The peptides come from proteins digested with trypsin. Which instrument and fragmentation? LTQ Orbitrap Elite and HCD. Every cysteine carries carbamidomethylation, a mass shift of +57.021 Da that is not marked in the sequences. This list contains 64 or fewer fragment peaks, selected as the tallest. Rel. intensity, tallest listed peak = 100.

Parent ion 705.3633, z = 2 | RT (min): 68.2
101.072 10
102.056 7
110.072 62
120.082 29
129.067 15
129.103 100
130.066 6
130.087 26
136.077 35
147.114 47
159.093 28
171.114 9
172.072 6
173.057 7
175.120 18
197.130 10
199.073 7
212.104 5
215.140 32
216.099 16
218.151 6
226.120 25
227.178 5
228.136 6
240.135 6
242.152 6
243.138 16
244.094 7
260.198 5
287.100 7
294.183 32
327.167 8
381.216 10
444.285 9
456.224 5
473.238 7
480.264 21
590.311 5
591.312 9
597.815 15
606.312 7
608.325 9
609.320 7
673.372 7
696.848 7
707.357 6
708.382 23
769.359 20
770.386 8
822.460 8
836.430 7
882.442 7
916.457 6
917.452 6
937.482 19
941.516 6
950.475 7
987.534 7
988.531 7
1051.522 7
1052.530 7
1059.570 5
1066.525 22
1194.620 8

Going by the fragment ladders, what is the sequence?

Since the precursor at m/z 705.3633 has charge 2+, its neutral mass is 1408.712 Da.

Beginning at water plus a proton (19.018), read the y ions from the C-terminus:
y1 147.114: +128.096 = K
y2 294.183: +147.069 = F
y3 480.264: +186.081 = W
y4 608.325: +128.061 = Q
y6 822.460: +214.135 = possibly L/I + T (order not shown)
y7 937.482: +115.022 = D
y8 1066.525: +129.043 = E
y9 1194.620: +128.095 = K
Last y -> MH+ (whole peptide): 215.10 = possibly N + T, or Q + S (order not shown)

We read the b series from the N-terminus, starting from a proton (1.007):
b2 216.099: +215.092 = possibly N + T, or Q + S (order not shown)
b4 473.238: +257.139 = possibly E + K, or R + T (order not shown)

Partial sequence: <215.092>KED<214.135>QWFK.

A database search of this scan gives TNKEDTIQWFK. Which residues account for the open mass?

- TN: calculated 215.091, observed 215.092
- TI: calculated 214.132, observed 214.135
The peptide's calculated mass is 1408.699 Da.

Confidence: near certain, 99%
Annotation:
y(1)-H2O: 129.103
y(1): 147.114
y(2): 294.183
immonium F: 120.082
immonium W: 159.093
y(1)-NH3: 130.087
y(8): 1066.525
y(3): 480.264
y(7): 937.482
b(2): 216.099
y(9) 2+: 597.815
immonium Q: 101.072
y(4): 608.325
y(9): 1194.620
b(3)-NH3: 327.167
y(6): 822.460
b(4): 473.238
b(2)-NH3: 199.073
prec-NH3 2+: 696.848
immonium E: 102.056
y(4)-H2O: 590.311